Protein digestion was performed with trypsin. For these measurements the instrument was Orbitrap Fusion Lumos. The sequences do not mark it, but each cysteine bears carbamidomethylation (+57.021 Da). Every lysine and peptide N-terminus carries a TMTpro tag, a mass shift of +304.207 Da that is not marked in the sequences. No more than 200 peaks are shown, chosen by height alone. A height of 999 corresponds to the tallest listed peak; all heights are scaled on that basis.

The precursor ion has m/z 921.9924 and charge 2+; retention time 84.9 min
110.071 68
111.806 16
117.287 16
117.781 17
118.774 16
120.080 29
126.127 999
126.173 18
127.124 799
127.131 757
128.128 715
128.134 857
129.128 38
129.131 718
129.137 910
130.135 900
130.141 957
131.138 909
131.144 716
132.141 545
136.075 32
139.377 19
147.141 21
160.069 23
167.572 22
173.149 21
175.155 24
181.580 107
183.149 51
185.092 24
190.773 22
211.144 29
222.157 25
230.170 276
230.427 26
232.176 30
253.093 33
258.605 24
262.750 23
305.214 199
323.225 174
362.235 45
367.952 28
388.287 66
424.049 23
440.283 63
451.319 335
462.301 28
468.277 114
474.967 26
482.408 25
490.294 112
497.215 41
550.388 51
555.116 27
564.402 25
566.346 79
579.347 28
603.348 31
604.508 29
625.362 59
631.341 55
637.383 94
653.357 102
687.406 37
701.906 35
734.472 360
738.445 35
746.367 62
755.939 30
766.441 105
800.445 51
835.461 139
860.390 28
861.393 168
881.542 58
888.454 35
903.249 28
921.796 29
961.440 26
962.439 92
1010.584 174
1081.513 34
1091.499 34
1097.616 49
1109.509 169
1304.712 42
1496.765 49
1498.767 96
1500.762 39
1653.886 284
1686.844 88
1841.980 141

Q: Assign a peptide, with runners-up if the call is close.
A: YYDDTFPSVK - 99%

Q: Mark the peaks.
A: 120.080: immonium F, 126.127: tag reporter, 127.124: tag reporter, 127.131: tag reporter, 128.128: tag reporter, 128.134: tag reporter, 129.128: tag reporter, 129.131: tag reporter, 129.137: tag reporter, 130.135: tag reporter, 130.141: tag reporter, 131.138: tag reporter, 131.144: tag reporter, 132.141: tag reporter, 136.075: immonium Y, 305.214: cleaved tag, 440.283: a1, 451.319: y1, 468.277: b1, 550.388: y2, 603.348: a2, 631.341: b2, 734.472: y4, 746.367: b3, 861.393: b4, 881.542: y5, 962.439: b5, 1081.513: a6, 1091.499: b6-H2O, 1097.616: y7, 1109.509: b6